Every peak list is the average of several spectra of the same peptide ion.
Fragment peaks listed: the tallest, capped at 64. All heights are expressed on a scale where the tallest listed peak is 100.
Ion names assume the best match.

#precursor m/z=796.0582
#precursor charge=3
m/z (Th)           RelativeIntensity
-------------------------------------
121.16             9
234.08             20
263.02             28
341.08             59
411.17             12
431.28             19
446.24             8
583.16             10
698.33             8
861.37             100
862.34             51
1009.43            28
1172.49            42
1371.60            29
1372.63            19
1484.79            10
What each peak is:
861.37 → y7
431.28 → y7^2
1371.60 → y11
1484.79 → y12
263.02 → b2
583.16 → y5-H2O
698.33 → b7-H2O
862.34 → y7 M+1
1372.63 → y11 M+1
Interpretation: FN[Deamidated]IVSPGADLSIYFPYTESHK
Posterior probability: 60%

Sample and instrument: Species of origin: Zea mays. Fragmentation = HCD. MS2 resolution: low (0.5 m/z tolerance).